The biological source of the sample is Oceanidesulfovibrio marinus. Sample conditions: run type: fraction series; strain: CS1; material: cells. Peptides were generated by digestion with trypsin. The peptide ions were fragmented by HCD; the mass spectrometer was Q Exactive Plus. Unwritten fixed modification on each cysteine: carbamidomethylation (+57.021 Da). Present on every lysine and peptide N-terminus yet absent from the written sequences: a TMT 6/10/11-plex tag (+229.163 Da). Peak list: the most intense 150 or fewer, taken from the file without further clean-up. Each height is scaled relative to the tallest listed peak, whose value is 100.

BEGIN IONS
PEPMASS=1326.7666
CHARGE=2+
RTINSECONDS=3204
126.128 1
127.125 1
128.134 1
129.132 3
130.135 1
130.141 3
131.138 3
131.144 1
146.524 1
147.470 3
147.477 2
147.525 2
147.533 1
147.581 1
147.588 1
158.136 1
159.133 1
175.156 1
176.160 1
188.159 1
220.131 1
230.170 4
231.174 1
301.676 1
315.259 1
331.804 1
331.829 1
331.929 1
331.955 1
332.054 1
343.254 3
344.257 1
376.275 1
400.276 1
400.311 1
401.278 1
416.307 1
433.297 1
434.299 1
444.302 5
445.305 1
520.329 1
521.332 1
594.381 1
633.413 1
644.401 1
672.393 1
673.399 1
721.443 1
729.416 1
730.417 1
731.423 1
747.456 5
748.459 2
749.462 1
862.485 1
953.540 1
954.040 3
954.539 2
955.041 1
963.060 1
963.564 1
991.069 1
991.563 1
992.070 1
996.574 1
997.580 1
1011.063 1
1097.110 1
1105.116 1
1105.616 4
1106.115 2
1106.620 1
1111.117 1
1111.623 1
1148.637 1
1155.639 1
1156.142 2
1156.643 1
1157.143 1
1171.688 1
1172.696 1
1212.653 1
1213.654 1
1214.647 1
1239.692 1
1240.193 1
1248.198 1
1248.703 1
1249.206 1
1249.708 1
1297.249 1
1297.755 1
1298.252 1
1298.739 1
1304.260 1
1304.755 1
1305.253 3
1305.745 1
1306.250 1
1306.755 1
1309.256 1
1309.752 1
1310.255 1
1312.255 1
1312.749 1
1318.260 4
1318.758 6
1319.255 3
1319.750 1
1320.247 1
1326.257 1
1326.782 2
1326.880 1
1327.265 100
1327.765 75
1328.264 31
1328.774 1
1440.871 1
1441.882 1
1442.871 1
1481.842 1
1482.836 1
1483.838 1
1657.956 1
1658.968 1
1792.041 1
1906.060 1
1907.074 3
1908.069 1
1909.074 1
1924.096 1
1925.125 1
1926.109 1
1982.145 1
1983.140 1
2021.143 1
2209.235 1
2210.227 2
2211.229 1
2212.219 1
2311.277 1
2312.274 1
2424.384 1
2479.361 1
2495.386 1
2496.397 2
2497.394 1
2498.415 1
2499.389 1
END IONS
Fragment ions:
376.275  y1
433.297  y2
520.329  y3
633.413  y4
747.456  y5
862.485  y6
1171.688  y9
1440.871  y11
1924.096  y16
991.069  y17^2
2209.235  y19
1105.116  y19^2
1155.639  y20^2
343.254  b1
444.302  b2
672.393  b4
729.416  b5
996.574  b8
1212.653  b10
1481.842  b12
1906.060  b16
953.540  b16^2
1907.074  y16-NH3
954.040  y16-NH3^2
315.259  a1
416.307  a2
644.401  a4
1318.260  p-NH3^2
230.170  cleaved tag
126.128  tag reporter
127.125  tag reporter
128.134  tag reporter
129.132  tag reporter
130.135  tag reporter
130.141  tag reporter
131.138  tag reporter
131.144  tag reporter
231.174  cleaved tag isotope
344.257  b1 isotope
434.299  y2 isotope
445.305  b2 isotope
521.332  y3 isotope
673.399  b4 isotope
730.417  b5 isotope
731.423  b5 2nd isotope
748.459  y5 isotope
749.462  y5 2nd isotope
954.539  y16-NH3^2 isotope
955.041  y16-NH3^2 2nd isotope
997.580  b8 isotope
1172.696  y9 isotope
1213.654  b10 isotope
1318.758  p-NH3^2 isotope
1319.255  p-NH3^2 2nd isotope
1319.750  p-NH3^2 3rd isotope
1441.882  y11 isotope
1482.836  b12 isotope
1483.838  b12 2nd isotope
1908.069  y16-NH3 isotope
1909.074  y16-NH3 2nd isotope
Suggested sequence: LTPMGPGISELRPVLDNLSGK
ID confidence: 0.99
Formula: C112[13C]8H204N28[15N]2O34S
Calculated monoisotopic mass: 2651.5086 Da
Error: +3.8 ppm
Cleavages seen: 13 of 20
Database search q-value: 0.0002
Protein's organism: Oceanidesulfovibrio marinus